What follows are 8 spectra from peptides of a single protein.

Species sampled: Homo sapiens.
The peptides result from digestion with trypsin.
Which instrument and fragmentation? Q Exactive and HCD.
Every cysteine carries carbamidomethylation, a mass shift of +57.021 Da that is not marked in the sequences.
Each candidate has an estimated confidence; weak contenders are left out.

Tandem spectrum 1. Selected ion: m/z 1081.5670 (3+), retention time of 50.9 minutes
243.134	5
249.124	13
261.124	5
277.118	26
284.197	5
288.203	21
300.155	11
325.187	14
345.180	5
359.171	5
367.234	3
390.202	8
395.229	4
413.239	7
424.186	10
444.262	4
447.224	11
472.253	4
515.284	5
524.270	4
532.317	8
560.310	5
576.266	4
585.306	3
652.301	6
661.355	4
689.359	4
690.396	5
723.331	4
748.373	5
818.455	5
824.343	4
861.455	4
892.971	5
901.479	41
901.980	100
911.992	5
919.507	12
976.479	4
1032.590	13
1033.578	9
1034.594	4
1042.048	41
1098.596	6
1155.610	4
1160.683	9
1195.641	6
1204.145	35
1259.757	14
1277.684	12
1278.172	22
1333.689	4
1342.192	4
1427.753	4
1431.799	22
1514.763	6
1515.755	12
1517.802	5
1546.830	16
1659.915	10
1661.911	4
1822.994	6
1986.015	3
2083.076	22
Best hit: FELGLEFPNLPYYIDGDVKLTQSMAIIR (near certain, 99%)
Assigned peaks:
  288.20 y2 +IR
  690.40 y6
  818.46 y7 +Q
  919.51 y8 +T
  1032.59 y9 +L
  1160.68 y10 +K
  1259.76 y11 +V
  1431.80 y13 +GD
  1546.83 y14 +D
  1659.92 y15 +I
  1822.99 y16 +Y
  911.99 y16++
  1986.02 y17 +Y
  2083.08 y18 +P
  1042.05 y18++
  1098.60 y19++ +L
  1155.61 y20++ +N
  1204.15 y21++ +P
  1277.68 y22++ +F
  1342.19 y23++ +E
  277.12 b2 +FE
  390.20 b3 +L
  447.22 b4 +G
  560.31 b5 +L
  689.36 b6 +E
  1195.64 y21-NH3++
  1333.69 y23-NH3++
  249.12 a2
  532.32 a5
  661.36 a6
  243.13 EL internal
  261.12 PY internal
  284.20 LGL internal
  300.16 ELG internal
  325.19 PNL internal
  359.17 FPN internal
  413.24 ELGL internal
  424.19 PYY internal
  472.25 FPNL internal
  585.31 PNLPY internal
  652.30 PYYID internal
  748.37 PNLPYY internal

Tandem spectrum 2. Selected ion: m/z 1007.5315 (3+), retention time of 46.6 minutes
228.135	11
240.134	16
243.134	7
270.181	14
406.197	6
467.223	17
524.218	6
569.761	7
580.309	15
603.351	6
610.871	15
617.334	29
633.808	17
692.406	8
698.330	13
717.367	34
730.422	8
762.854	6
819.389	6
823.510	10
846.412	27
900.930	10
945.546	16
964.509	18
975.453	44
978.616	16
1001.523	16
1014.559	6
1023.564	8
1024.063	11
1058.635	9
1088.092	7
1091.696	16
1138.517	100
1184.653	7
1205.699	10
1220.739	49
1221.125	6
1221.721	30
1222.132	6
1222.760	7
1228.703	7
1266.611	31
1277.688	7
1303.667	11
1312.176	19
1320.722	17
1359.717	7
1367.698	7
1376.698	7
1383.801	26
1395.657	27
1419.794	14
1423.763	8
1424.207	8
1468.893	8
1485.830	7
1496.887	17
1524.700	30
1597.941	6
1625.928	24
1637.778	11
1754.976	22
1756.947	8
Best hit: GLVQPTRLLLEYLEEKYEEHLYER (near certain, 99%)
Assigned peaks:
  467.22 y3 +YER
  580.31 y4 +L
  717.37 y5 +H
  846.41 y6 +E
  975.45 y7 +E
  1138.52 y8 +Y
  569.76 y8++
  1266.61 y9 +K
  633.81 y9++
  1395.66 y10 +E
  698.33 y10++
  1524.70 y11 +E
  762.85 y11++
  1637.78 y12 +L
  819.39 y12++
  900.93 y13++ +Y
  1312.18 y20++
  270.18 b3 +GLV
  978.62 b9
  1091.70 b10 +L
  1220.74 b11 +E
  610.87 b11++
  1383.80 b12 +Y
  692.41 b12++
  1496.89 b13 +L
  1625.93 b14 +E
  1754.98 b15 +E
  1023.56 b17++ +KY
  1088.09 b18++ +E
  1277.69 b21++ +EHL
  1303.67 y20-NH3++
  1367.70 y21-NH3++
  1014.56 b17-H2O++
  1468.89 a13
  1597.94 a14
  1001.52 precursor-H2O+++
  228.14 VQ internal
  243.13 LE internal
  406.20 LEY internal
  1024.06 b17++ iso1

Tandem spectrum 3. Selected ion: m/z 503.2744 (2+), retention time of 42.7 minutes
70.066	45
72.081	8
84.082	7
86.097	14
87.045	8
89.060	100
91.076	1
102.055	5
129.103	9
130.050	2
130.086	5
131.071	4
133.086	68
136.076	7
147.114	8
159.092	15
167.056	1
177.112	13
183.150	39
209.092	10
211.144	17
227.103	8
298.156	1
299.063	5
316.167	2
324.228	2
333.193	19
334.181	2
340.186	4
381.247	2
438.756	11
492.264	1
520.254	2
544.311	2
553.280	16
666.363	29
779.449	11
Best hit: [+42.0106]-SPILGYWK (near certain, 99%)
Assigned peaks:
  147.11 y1 +K
  333.19 y2 +W
  553.28 y4 +GY
  666.36 y5 +L
  779.45 y6 +I
  438.76 y7++ +P
  130.05 b1 +[+42.0106]-S
  227.10 b2 +P
  340.19 b3 +I
  129.10 y1-H2O
  130.09 y1-NH3
  316.17 y2-NH3
  209.09 b2-H2O
  102.06 a1
  183.15 PI-CO internal
  211.14 PI internal
  324.23 PIL internal
  520.25 LGYW internal
  544.31 PILGY internal
  70.07 imm. P
  84.08 imm. K-NH3
  86.10 imm. L/I
  136.08 imm. Y
  159.09 imm. W

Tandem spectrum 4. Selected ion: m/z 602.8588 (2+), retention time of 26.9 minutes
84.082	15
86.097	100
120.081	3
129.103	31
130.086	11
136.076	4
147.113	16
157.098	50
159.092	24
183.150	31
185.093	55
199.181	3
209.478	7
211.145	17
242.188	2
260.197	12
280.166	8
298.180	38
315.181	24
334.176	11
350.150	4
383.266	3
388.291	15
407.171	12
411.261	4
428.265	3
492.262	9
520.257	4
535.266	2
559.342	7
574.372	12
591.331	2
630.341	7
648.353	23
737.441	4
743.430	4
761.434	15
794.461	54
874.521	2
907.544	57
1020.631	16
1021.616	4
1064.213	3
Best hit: SPILGYWKIK (near certain, 99%)
Assigned peaks:
  147.11 y1 +K
  260.20 y2 +I
  388.29 y3 +K
  574.37 y4 +W
  737.44 y5 +Y
  794.46 y6 +G
  907.54 y7 +L
  1020.63 y8 +I
  559.34 y9++ +P
  185.09 b2 +SP
  298.18 b3 +I
  411.26 b4 +L
  129.10 y1-H2O
  130.09 y1-NH3
  242.19 y2-H2O
  280.17 b3-H2O
  157.10 a2
  383.27 a4
  183.15 PI-CO internal
  211.15 PI internal
  315.18 WK internal
  334.18 LGY internal
  350.15 YW internal
  407.17 GYW internal
  428.27 WKI internal
  520.26 LGYW internal
  535.27 GYWK internal
  591.33 YWKI internal
  84.08 imm. K-NH3
  86.10 imm. L/I
  136.08 imm. Y
  159.09 imm. W

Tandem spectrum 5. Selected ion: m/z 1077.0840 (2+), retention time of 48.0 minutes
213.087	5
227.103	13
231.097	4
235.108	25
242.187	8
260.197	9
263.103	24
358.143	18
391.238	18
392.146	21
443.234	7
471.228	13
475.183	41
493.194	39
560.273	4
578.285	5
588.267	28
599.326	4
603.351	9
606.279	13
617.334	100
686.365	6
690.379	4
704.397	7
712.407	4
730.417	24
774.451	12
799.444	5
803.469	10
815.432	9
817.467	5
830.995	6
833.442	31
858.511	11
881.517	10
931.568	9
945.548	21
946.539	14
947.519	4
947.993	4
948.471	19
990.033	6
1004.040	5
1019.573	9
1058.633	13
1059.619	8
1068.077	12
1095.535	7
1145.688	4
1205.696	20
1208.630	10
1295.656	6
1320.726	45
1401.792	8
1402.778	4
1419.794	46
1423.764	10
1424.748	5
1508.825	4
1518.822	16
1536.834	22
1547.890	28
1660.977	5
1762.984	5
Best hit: DFETLKVDFLSKLPEMLK (near certain, 99%)
Assigned peaks:
  260.20 y2 +LK
  391.24 y3 +M
  617.33 y5 +PE
  730.42 y6 +L
  858.51 y7 +K
  945.55 y8 +S
  1058.63 y9 +L
  1205.70 y10 +F
  603.35 y10++
  1320.73 y11 +D
  1419.79 y12 +V
  1547.89 y13 +K
  774.45 y13++
  1660.98 y14 +L
  831.00 y14++
  881.52 y15++ +T
  1019.57 y17++ +FE
  263.10 b2 +DF
  392.15 b3 +E
  493.19 b4 +T
  606.28 b5 +L
  833.44 b7 +KV
  948.47 b8 +D
  1095.54 b9 +F
  1208.63 b10 +L
  1295.66 b11 +S
  1536.83 b13 +KL
  1004.04 b17++
  242.19 y2-H2O
  599.33 y5-H2O
  712.41 y6-H2O
  1401.79 y12-H2O
  1402.78 y12-NH3
  475.18 b4-H2O
  588.27 b5-H2O
  815.43 b7-H2O
  1518.82 b13-H2O
  235.11 a2
  578.29 a5
  1068.08 precursor-H2O++
  213.09 ET-H2O internal
  227.10 PE internal
  231.10 ET internal
  358.14 PEM internal
  471.23 LPEM internal

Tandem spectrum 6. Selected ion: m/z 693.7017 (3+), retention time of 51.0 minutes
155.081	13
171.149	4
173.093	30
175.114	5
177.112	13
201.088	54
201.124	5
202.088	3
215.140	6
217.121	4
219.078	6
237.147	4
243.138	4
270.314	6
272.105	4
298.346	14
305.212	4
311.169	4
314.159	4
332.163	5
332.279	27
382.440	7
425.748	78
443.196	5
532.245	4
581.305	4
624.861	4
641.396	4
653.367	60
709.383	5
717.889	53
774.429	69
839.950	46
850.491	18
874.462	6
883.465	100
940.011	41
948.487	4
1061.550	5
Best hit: AEISMLEGAVLDIRYGVSR (near certain, 99%)
Assigned peaks:
  581.31 y5
  850.49 y7 +IR
  425.75 y7++
  624.86 y11++
  653.37 y12++ +G
  717.89 y13++ +E
  774.43 y14++ +L
  839.95 y15++ +M
  883.47 y16++ +S
  940.01 y17++ +I
  201.09 b2 +AE
  532.25 b5 +ISM
  948.49 y8-NH3
  709.38 y13-NH3++
  874.46 y16-H2O++
  173.09 a2
  201.12 IS internal
  219.08 SM internal
  332.16 ISM internal

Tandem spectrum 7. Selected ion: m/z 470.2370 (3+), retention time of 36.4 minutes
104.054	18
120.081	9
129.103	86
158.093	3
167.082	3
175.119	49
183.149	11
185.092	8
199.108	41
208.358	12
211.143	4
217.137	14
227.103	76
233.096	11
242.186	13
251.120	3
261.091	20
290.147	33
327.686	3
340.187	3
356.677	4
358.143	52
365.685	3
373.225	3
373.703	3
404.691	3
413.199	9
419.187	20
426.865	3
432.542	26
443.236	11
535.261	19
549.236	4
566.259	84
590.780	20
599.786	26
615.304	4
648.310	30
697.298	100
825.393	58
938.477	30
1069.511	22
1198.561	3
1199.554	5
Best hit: LPEMLKMFEDR (near certain, 99%)
Assigned peaks:
  175.12 y1 +R
  290.15 y2 +D
  419.19 y3 +E
  566.26 y4 +F
  697.30 y5 +M
  825.39 y6 +K
  413.20 y6++
  938.48 y7 +L
  1069.51 y8 +M
  535.26 y8++
  1198.56 y9 +E
  599.79 y9++
  648.31 y10++ +P
  432.54 y10+++
  211.14 b2 +LP
  340.19 b3 +E
  158.09 y1-NH3
  549.24 y4-NH3
  404.69 y6-NH3++
  590.78 y9-H2O++
  183.15 a2
  199.11 PE-CO internal
  227.10 PE internal
  233.10 EM-CO internal
  242.19 LK internal
  261.09 EM internal
  358.14 PEM internal
  373.23 MLK internal
  104.05 imm. M
  120.08 imm. F

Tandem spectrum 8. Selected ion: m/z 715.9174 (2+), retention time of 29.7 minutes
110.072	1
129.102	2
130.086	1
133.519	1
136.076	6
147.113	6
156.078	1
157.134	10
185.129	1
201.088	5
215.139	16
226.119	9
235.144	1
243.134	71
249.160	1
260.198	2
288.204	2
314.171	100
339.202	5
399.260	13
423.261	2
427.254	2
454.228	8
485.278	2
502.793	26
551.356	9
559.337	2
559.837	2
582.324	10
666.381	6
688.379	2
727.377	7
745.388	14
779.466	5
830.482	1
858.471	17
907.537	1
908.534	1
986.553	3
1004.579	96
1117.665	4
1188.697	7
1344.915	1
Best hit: IEAIPQIDKYLK (near certain, 99%)
Assigned peaks:
  147.11 y1 +K
  260.20 y2 +L
  423.26 y3 +Y
  551.36 y4 +K
  666.38 y5 +D
  779.47 y6 +I
  1004.58 y8 +PQ
  502.79 y8++
  1117.67 y9 +I
  559.34 y9++
  1188.70 y10 +A
  243.13 b2 +IE
  314.17 b3 +A
  427.25 b4 +I
  129.10 y1-H2O
  130.09 y1-NH3
  215.14 a2
  399.26 a4
  157.13 AI-CO internal
  185.13 AI internal
  201.09 EA internal
  226.12 PQ internal
  339.20 IPQ internal
  454.23 PQID internal
  582.32 PQIDK internal
  745.39 PQIDKY internal
  136.08 imm. Y
  559.84 y9++ iso1

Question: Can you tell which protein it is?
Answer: Glutathione S-transferase class-mu 26 kDa isozyme (P08515, Schistosoma japonicum).

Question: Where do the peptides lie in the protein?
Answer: SPILGYWK (2-9), SPILGYWKIK (2-11), GLVQPTRLLLEYLEEKYEEHLYER (12-35), FELGLEFPNLPYYIDGDVKLTQSMAIIR (46-73), AEISMLEGAVLDIRYGVSR (90-108), DFETLKVDFLSKLPEMLK (114-131), LPEMLKMFEDR (126-136), IEAIPQIDKYLK (183-194).

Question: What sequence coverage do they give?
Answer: 53% (116 of 218 residues).